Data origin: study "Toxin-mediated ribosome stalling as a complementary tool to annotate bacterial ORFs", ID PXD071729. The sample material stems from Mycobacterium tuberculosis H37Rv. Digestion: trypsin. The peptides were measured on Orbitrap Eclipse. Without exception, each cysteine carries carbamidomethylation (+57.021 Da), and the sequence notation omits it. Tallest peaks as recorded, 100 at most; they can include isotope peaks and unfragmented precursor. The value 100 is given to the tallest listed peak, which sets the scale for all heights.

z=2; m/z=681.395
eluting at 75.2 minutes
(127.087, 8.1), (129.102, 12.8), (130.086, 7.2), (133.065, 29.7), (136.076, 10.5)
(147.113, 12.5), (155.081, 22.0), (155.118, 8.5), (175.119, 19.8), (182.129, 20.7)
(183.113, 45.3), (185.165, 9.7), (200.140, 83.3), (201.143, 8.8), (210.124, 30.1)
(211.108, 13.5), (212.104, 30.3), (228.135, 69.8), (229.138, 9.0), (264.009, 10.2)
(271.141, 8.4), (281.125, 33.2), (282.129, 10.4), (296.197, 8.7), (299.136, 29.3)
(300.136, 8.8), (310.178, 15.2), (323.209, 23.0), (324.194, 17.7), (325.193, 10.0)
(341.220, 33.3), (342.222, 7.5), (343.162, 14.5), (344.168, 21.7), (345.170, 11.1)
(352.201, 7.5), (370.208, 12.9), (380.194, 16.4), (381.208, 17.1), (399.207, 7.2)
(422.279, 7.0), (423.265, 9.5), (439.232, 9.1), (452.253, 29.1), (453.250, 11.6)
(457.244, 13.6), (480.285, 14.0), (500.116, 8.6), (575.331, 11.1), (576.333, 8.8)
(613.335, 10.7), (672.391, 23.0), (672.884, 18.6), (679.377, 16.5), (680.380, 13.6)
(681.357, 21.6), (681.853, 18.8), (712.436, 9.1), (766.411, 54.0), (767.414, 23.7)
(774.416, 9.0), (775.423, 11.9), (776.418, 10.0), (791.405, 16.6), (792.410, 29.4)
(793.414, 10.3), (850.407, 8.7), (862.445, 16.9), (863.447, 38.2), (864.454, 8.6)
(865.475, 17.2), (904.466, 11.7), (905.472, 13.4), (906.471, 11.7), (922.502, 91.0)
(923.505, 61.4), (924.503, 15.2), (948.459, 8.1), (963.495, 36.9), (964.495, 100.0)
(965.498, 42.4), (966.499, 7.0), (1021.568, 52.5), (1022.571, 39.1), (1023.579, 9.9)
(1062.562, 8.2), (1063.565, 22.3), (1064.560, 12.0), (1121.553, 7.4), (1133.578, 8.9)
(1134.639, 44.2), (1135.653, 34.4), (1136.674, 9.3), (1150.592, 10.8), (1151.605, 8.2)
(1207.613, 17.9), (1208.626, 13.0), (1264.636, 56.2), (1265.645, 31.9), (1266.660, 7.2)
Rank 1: QVIVGVSGGIAAYK
Probability: 0.99
Mods: none; Formula: C62H104N16O18; Calculated monoisotopic mass: 1360.7715 Da; Explained intensity: 45%; Measured neutral mass: 1360.775 Da; Residues whose order the peaks leave open: Q1-V2, G8-I10
Peak labels:
129.102 y1-H2O
130.086 y1-NH3
136.076 Imm-Y
147.113 y1
200.140 a2
201.143 a2 iso1
210.124 b2-H2O
211.108 b2-NH3
228.135 b2
229.138 b2 iso1
310.178 y2
323.209 b3-H2O
324.194 b3-NH3
341.220 b3
342.222 b3 iso1
381.208 y3
422.279 b4-H2O
423.265 b4-NH3
452.253 y4
480.285 b5-NH3
672.391 precursor-H2O++
672.884 precursor-NH3++
679.377 y7
680.380 y7 iso1
766.411 y8
767.414 y8 iso1
865.475 y9
905.472 y10-NH3
906.471 y10-NH3 iso1
922.502 y10
923.505 y10 iso1
924.503 y10 iso2
1021.568 y11
1022.571 y11 iso1
1023.579 y11 iso2
1134.639 y12